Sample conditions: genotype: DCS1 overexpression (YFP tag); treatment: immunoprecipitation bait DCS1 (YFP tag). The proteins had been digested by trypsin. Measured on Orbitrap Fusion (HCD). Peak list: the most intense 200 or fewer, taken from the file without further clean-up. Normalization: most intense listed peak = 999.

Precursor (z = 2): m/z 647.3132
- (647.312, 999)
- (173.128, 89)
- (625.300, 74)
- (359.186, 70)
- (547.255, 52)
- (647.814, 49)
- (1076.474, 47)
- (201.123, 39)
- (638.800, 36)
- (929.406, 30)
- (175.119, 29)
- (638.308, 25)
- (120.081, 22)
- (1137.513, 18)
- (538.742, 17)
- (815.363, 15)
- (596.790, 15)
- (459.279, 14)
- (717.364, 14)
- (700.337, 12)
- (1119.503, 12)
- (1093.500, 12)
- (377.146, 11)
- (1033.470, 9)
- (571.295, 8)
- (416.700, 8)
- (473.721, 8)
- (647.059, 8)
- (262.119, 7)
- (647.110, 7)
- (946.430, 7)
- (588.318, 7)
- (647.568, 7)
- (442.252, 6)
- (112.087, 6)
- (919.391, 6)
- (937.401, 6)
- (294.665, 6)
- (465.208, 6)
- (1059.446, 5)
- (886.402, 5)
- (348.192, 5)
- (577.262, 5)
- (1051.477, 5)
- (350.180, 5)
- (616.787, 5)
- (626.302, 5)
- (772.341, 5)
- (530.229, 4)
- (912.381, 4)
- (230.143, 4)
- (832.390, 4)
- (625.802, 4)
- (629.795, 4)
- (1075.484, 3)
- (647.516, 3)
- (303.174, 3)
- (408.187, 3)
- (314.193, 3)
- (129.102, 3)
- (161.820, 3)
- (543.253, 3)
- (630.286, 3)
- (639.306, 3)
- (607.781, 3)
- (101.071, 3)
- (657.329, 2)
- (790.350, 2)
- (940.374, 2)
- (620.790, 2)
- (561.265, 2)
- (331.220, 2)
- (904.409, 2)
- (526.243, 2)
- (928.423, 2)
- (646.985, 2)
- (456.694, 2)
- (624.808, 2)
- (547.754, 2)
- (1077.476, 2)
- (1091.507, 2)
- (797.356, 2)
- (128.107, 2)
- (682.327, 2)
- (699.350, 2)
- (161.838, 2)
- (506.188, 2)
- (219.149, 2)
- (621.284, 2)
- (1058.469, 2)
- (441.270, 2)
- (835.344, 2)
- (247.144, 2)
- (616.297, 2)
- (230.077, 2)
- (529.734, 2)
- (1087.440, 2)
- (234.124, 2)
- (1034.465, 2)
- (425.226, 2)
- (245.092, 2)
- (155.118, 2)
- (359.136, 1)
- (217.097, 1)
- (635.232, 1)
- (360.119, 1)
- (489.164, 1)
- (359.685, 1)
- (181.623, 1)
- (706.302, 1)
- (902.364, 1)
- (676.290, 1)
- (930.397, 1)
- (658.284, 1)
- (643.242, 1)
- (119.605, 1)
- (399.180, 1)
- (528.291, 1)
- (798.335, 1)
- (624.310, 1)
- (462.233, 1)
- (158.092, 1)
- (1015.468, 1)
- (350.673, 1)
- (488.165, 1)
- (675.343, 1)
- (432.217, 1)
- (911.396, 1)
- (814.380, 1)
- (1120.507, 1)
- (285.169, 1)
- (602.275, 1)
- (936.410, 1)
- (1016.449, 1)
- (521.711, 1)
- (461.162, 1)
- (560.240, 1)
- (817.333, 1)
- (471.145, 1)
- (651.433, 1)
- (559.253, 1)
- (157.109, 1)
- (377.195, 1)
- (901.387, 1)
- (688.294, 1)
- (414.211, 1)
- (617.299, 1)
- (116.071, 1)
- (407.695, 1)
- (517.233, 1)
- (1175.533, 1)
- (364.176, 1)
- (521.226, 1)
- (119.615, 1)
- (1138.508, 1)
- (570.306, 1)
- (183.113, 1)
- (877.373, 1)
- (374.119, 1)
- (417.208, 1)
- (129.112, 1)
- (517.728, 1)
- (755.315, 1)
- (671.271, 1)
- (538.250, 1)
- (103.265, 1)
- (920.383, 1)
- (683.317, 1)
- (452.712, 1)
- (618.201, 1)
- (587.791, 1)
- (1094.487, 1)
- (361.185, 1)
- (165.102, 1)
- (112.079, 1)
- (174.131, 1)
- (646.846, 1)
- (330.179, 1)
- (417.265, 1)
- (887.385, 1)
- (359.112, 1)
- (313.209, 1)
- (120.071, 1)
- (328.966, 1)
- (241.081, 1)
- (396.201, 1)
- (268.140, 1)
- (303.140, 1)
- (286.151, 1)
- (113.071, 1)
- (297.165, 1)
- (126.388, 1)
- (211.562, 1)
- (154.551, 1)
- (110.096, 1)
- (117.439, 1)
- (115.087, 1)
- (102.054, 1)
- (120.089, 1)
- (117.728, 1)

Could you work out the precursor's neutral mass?
1292.612 Da, the result of (m/z minus 1.00728) times 2.

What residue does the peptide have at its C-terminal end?
Arginine (R).

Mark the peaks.
175.12 = y1 | 331.22 = y2 | 459.28 = y3 | 588.32 = y4 | 717.36 = y5 | 359.19 = y5^2 | 832.39 = y6 | 416.70 = y6^2 | 946.43 = y7 | 473.72 = y7^2 | 1093.50 = y8 | 547.26 = y8^2 | 596.79 = y9^2 | 201.12 = b2 | 348.19 = b3 | 462.23 = b4 | 577.26 = b5 | 706.30 = b6 | 835.34 = b7 | 1119.50 = b9 | 157.11 = y1-H2O | 158.09 = y1-NH3 | 313.21 = y2-H2O | 314.19 = y2-NH3 | 441.27 = y3-H2O | 442.25 = y3-NH3 | 570.31 = y4-H2O | 571.30 = y4-NH3 | 699.35 = y5-H2O | 700.34 = y5-NH3 | 350.18 = y5-H2O^2 | 350.67 = y5-NH3^2 | 814.38 = y6-H2O | 815.36 = y6-NH3 | 407.70 = y6-H2O^2 | 408.19 = y6-NH3^2 | 928.42 = y7-H2O | 929.41 = y7-NH3 | 465.21 = y7-NH3^2 | 1075.48 = y8-H2O | 1076.47 = y8-NH3 | 538.25 = y8-H2O^2 | 538.74 = y8-NH3^2 | 183.11 = b2-H2O | 330.18 = b3-H2O | 559.25 = b5-H2O | 560.24 = b5-NH3 | 688.29 = b6-H2O | 817.33 = b7-H2O | 173.13 = a2 | 1091.51 = a9 | 638.31 = prec-H2O^2 | 638.80 = prec-NH3^2 | 647.31 = prec^2 | 219.15 = internal VF-CO | 230.08 = internal ND | 234.12 = internal FN-CO | 247.14 = internal VF | 262.12 = internal FN | 285.17 = internal QR | 361.19 = internal VFN | 374.12 = internal DEE | 377.15 = internal FND | 396.20 = internal EQR-H2O | 414.21 = internal EQR | 488.17 = internal NDEE | 506.19 = internal FNDE | 543.25 = internal EEQR | 101.07 = imm Q | 102.05 = imm E | 112.09 = imm R-NH3 | 120.08 = imm F | 129.11 = imm R | 174.13 = a2+i | 359.69 = y5^2+i | 547.75 = y8^2+i | 639.31 = prec-NH3^2+i | 647.81 = prec^2+i | 1077.48 = y8-NH3+i | 1120.51 = b9+i

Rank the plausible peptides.
TVFNDEEQRR 99%

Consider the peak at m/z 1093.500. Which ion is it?
Assignment for m/z 1093.500: y8, i.e. the last 8 residues (FNDEEQRR), charge 1+.

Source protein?
Nucleic acid-binding protein (MGN6.19, F4JXC2), residues 277 to 286; number of other genes with the same peptide: 4.